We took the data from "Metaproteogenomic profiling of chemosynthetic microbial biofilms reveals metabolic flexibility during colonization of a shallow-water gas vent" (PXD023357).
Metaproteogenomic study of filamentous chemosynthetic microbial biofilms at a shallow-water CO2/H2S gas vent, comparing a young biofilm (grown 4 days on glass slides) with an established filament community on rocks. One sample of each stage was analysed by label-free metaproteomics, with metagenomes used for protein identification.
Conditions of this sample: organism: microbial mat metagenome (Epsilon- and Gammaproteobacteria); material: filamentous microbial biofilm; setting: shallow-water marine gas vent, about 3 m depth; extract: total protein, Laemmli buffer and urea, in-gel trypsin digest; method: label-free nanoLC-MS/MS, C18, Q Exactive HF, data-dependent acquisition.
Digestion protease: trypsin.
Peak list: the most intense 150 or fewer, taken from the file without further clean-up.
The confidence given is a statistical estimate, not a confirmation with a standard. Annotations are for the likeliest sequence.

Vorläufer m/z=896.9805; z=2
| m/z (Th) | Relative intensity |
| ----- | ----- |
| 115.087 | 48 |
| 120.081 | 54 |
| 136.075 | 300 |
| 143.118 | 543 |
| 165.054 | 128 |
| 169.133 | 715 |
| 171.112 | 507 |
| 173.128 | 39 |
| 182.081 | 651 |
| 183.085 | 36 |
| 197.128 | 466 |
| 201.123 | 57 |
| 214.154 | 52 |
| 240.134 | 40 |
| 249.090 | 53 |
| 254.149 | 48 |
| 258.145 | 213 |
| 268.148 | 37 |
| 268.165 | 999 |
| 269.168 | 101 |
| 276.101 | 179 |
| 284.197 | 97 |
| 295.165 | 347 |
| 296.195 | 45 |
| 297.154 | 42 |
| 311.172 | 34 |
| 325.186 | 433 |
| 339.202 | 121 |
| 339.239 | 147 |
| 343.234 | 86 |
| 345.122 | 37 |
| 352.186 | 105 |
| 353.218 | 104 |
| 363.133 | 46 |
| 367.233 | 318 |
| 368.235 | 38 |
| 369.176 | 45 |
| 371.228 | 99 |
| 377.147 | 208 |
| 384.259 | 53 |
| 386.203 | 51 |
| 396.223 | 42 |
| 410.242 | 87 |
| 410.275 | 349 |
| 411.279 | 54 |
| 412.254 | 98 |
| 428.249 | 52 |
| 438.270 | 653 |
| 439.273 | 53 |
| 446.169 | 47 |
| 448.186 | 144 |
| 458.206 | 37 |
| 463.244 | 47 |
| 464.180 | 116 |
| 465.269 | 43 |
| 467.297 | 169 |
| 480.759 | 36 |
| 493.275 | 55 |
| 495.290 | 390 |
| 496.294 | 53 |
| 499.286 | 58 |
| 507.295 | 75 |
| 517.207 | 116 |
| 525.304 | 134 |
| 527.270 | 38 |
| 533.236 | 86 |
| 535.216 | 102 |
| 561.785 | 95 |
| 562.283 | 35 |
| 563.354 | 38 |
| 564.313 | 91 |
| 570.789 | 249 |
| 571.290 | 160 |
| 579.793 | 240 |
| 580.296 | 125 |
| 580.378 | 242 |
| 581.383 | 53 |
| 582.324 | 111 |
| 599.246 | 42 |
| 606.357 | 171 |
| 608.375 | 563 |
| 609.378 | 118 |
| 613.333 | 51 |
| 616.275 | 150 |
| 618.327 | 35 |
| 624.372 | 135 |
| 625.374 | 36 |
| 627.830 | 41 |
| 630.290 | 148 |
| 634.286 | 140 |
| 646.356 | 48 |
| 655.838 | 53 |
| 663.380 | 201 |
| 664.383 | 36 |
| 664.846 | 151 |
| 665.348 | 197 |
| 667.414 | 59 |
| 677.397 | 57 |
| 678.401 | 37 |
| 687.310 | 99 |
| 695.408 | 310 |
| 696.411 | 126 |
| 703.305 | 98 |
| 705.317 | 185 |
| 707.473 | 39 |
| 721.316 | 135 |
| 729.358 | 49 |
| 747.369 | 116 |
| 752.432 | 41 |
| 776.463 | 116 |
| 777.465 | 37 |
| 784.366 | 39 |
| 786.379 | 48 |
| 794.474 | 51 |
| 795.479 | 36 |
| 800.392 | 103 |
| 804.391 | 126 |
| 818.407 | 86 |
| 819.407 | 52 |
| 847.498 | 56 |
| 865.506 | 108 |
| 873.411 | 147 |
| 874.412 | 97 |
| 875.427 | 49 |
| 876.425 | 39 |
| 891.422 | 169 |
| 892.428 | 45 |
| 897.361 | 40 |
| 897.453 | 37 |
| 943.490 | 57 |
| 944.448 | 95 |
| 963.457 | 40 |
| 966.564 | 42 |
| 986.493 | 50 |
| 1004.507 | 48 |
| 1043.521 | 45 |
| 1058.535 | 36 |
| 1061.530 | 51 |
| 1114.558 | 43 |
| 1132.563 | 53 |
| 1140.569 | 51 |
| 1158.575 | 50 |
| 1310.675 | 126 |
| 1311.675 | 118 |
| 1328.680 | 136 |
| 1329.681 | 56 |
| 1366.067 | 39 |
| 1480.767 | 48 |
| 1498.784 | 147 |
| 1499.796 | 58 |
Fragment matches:
182.081 y1 +Y
295.165 y2 +L
352.186 y3 +G
465.269 y4 +L
171.112 b2 +GL
268.165 b3 +P
367.233 b4 +V
438.270 b5 +A
495.290 b6 +G
608.375 b7 +L
695.408 b8 +S
794.474 b9 +V
865.506 b10 +A
966.564 b11 +T
1328.680 b14 +M[Oxidation]QS
1498.784 b16 +LG
677.397 b8-H2O
776.463 b9-H2O
847.498 b10-H2O
1310.675 b14-H2O
1480.767 b16-H2O
143.118 a2
339.239 a4
410.275 a5
467.297 a6
580.378 a7
667.414 a8
169.133 int. PV-CO
173.128 int. LS-CO
197.128 int. PV
201.123 int. LS
240.134 int. GLS-H2O
249.090 int. TM[Oxidation]
258.145 int. GLS
276.101 int. M[Oxidation]Q
284.197 int. LGL
325.186 int. PVAG
345.122 int. M[Oxidation]QS-H2O
363.133 int. M[Oxidation]QS
371.228 int. LSVA
377.147 int. TM[Oxidation]Q
386.203 int. QSLG
448.186 int. ATM[Oxidation]Q
464.180 int. TM[Oxidation]QS
525.304 int. PVAGLS
136.075 immonium Y
183.085 y1 isotope
269.168 b3 isotope
368.235 b4 isotope
411.279 a5 isotope
439.273 b5 isotope
496.294 b6 isotope
581.383 a7 isotope
609.378 b7 isotope
678.401 b8-H2O isotope
696.411 b8 isotope
777.465 b9-H2O isotope
795.479 b9 isotope
1311.675 b14-H2O isotope
1329.681 b14 isotope
1499.796 b16 isotope
Possible sequences:
  GLPVAGLSVATM[Oxidation]QSLGLY: near certain
PTMs: oxidation on M12 | Precursor mass error: +1.3 ppm | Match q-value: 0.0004